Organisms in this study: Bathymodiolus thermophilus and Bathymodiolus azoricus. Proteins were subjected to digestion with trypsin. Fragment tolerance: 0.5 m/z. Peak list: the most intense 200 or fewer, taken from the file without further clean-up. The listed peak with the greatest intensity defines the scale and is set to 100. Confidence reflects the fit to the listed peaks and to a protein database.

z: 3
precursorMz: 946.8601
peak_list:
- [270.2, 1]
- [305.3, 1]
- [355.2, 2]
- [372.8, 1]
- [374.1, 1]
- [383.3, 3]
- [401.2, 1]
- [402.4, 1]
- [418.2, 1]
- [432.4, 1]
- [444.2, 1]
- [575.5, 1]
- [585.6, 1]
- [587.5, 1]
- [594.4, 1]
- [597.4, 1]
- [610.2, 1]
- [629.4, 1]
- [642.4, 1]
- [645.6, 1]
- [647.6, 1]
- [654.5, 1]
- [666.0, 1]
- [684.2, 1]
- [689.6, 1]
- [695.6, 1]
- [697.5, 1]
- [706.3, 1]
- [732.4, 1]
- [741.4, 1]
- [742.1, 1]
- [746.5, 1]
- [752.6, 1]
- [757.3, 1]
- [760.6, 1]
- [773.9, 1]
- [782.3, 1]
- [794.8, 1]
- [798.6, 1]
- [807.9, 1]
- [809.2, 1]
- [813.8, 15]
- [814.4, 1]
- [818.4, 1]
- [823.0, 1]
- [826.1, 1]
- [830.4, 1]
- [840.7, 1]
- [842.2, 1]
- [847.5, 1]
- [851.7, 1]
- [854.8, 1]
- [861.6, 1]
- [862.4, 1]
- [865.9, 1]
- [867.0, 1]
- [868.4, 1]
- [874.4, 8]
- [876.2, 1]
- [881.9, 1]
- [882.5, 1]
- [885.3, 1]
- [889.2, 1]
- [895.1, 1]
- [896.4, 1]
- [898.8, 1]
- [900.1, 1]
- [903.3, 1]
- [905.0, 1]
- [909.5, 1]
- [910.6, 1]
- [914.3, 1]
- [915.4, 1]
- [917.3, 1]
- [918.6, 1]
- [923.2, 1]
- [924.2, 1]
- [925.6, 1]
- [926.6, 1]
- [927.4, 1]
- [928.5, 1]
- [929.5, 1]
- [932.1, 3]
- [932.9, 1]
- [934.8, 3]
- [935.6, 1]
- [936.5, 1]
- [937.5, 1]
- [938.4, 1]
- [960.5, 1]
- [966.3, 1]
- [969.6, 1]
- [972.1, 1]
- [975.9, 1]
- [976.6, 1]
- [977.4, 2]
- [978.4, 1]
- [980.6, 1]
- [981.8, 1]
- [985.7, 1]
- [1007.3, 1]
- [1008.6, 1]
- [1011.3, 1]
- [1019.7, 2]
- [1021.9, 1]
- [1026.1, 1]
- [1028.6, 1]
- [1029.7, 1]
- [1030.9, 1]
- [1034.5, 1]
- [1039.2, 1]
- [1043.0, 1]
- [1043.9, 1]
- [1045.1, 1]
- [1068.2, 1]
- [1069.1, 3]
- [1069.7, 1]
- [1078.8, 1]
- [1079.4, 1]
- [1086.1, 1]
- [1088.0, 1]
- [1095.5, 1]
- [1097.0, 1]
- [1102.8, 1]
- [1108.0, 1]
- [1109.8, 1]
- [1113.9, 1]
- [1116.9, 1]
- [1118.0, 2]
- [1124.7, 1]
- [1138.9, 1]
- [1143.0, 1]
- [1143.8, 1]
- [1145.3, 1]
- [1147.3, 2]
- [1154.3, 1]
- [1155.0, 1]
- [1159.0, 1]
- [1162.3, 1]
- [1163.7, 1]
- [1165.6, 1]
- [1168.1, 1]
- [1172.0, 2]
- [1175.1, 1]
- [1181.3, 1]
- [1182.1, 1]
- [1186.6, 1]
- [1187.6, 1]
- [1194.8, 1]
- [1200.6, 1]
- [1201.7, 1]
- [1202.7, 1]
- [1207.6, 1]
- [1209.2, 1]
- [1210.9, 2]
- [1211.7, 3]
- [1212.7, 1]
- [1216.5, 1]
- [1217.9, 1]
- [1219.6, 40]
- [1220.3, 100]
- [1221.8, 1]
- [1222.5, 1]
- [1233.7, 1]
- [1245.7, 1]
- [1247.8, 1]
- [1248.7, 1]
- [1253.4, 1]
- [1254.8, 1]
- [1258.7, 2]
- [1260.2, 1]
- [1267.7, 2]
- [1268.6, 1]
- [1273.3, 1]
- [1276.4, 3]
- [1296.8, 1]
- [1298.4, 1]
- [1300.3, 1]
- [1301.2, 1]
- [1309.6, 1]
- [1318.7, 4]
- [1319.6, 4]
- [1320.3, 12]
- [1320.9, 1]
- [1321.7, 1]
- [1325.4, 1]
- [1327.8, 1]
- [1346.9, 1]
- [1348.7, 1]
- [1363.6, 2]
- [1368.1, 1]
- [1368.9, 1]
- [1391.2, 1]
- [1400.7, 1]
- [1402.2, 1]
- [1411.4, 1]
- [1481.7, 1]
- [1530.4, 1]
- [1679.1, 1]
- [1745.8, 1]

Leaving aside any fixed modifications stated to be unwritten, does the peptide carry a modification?
Modifications to report: none.

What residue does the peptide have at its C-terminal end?
That is lysine (K).

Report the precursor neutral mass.
2837.558 Da, i.e. (m/z − 1.00728) × 3.

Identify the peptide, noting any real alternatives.
ISSIPGFVTTQLIAHSPISELTQITGK
Confidence in the match: high

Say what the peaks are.
  1069.1 y20++
  1219.6 y23++
  813.8 y23+++
  1276.4 y24++
  932.1 b18++
  1318.7 b25++
  383.3 b4-H2O+
  1258.7 b24-H2O++